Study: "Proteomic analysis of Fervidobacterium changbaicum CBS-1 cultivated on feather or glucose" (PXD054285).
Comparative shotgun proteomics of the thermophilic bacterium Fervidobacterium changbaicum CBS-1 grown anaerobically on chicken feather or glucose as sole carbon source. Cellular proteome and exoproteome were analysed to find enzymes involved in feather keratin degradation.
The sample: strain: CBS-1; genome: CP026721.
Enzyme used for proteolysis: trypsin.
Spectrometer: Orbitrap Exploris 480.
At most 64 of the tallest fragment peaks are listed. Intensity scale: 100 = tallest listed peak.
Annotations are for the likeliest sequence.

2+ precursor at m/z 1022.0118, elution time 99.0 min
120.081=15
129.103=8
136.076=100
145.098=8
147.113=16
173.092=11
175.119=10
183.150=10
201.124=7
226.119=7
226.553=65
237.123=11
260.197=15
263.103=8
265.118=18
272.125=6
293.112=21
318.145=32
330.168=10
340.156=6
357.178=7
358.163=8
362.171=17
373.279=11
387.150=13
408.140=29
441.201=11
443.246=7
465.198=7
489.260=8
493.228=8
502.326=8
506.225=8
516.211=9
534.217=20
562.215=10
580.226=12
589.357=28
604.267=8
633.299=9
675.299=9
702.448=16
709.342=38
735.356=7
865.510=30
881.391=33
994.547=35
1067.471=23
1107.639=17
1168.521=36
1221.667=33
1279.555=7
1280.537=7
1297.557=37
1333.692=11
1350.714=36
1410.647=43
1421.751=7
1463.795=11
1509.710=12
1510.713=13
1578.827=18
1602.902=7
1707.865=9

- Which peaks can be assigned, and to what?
  y(1) 147.113, y(2) 260.197, y(3) 373.279, y(4) 502.326, y(5) 589.357, y(6) 702.448, y(7) 865.510, y(8) 994.547, y(9) 1107.639, y(10) 1221.667, y(11) 1350.714, y(12) 1463.795, y(13) 1578.827, y(14) 1707.865, b(2) 173.092, b(4) 465.198, b(5) 580.226, y(1)-H2O 129.103, y(8)-NH3(2+) 489.260, y(11)-NH3 1333.692, b(3)-H2O 318.145, b(5)-H2O 562.215, b(6)-H2O 675.299, a(2) 145.098, int LS 201.124, int TY-CO 237.123, int TY 265.118, int YE 293.112, int LSE 330.168, int LEN 357.178, int EDL 358.163, int YED 408.140, int EYLS 493.228, Imm-Y 136.076

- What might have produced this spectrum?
  ATYEDLENLEYLSEIIK
Chance of being right: 99%

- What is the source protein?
  4Fe-4S dicluster domain-containing protein (CBS1_01715, A0ABX5QUE9), residues 507 to 523.

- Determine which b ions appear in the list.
  b2, b4 and b5.

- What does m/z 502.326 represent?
  mz=502.326; ion=y(4); description=the last 4 residues (EIIK), charge 1+

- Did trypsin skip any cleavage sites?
  It has none.